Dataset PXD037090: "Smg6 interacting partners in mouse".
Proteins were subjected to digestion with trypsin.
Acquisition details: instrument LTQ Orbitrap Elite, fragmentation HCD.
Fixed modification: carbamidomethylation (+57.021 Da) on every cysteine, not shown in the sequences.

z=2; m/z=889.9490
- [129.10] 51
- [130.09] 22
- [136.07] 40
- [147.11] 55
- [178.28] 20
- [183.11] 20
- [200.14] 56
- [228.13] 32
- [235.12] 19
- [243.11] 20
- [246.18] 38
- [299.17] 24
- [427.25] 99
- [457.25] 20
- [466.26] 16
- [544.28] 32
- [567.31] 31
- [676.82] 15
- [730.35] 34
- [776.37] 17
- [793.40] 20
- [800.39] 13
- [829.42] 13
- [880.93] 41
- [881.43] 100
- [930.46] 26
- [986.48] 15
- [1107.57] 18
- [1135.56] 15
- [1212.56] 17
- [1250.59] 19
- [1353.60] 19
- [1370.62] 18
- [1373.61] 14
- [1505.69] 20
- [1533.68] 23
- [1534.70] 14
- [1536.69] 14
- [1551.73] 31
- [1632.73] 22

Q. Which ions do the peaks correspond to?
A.
- 129.10: y1-H2O
- 130.09: y1-NH3
- 136.07: imm. Y
- 147.11: y1
- 200.14: a2
- 228.13: b2
- 246.18: y2
- 299.17: b3
- 466.26: y4
- 567.31: y5
- 676.82: b12-H2O++
- 776.37: y13++
- 793.40: y7
- 800.39: b7
- 880.93: parent-H2O++
- 881.43: parent-NH3++
- 986.48: b8
- 1135.56: y9
- 1212.56: b10
- 1250.59: y10
- 1353.60: b12-NH3
- 1370.62: b12
- 1533.68: b13
- 1534.70: y13-NH3
- 1551.73: y13
- 1632.73: b14

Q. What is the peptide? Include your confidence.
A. QVAMVDRWPETGYVK
Probability: 99%
Competing matches: none
Looks chimeric with: NQYDNDVTVWSPQGR/2 at m/z 889.91, with b2 243.11, y4 457.25, y5 544.28, y6 730.35, y7 829.42, y8 930.46, y13 1536.69